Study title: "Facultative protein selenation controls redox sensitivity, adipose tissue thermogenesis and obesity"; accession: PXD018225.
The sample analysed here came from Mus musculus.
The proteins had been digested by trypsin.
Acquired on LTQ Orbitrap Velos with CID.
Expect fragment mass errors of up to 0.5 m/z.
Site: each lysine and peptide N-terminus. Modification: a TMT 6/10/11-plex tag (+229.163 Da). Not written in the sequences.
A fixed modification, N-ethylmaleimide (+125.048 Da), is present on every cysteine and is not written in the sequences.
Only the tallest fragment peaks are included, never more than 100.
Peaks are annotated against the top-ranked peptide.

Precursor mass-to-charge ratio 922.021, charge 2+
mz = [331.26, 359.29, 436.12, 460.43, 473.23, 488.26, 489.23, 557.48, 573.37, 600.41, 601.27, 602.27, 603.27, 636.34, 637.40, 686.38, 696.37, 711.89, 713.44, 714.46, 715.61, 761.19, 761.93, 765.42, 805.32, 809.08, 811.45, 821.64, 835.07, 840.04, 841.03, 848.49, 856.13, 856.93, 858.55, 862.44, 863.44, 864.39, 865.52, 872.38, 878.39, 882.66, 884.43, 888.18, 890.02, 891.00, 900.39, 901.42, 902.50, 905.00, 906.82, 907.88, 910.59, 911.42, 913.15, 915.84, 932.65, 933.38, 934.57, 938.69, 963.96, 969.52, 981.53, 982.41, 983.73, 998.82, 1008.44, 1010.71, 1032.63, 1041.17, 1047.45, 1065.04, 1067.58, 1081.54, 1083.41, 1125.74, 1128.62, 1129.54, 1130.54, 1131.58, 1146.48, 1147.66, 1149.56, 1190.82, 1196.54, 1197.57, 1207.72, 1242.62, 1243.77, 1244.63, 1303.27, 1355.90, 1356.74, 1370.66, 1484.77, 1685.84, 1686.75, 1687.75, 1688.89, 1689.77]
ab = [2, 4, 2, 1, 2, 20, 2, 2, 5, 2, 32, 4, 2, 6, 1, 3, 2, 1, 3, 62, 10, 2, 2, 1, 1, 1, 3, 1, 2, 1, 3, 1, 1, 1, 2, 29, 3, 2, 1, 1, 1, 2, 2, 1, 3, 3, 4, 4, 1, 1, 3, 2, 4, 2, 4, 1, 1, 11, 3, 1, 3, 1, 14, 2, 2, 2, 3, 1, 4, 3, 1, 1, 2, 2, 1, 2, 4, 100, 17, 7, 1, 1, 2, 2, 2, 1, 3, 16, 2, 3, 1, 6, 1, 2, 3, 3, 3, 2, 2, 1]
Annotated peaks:
m/z 473.23: y(2) +D[-18.0106]K
m/z 636.34: y(3) +Y
m/z 862.44: y(5) +PE
m/z 933.38: y(6) +A
m/z 1032.63: y(7) +V
m/z 1129.54: y(8) +P
m/z 1242.62: y(9) +I
m/z 1355.90: y(10) +I
m/z 1484.77: y(11) +E
m/z 488.26: b(2) +EE
m/z 601.27: b(3) +I
m/z 714.46: b(4) +I
m/z 811.45: b(5) +P
m/z 910.59: b(6) +V
m/z 981.53: b(7) +A
m/z 1207.72: b(9) +PE
m/z 1370.66: b(10) +Y
m/z 331.26: a(1)
m/z 573.37: a(3)
m/z 686.38: a(4)
m/z 913.15: precursor-H2O(2+)
m/z 489.23: b(2) 13C
m/z 602.27: b(3) 13C
m/z 637.40: y(3) 13C
m/z 715.61: b(4) 13C
m/z 863.44: y(5) 13C
m/z 911.42: b(6) 13C
m/z 934.57: y(6) 13C
m/z 982.41: b(7) 13C
m/z 1130.54: y(8) 13C
m/z 1243.77: y(9) 13C
m/z 1356.74: y(10) 13C
Proposed peptide: EEIIPVAPEYD[-18.0106]K
Assignment confidence: fairly confident
Modified residues: dehydration on D11; Elemental formula: C80[13C]8H137N15[15N]2O25; Monoisotopic mass: 1842.0181 Da; Source protein: Medium-chain specific acyl-CoA dehydrogenase, mitochondrial (Acadm, P45952); Location: 58-69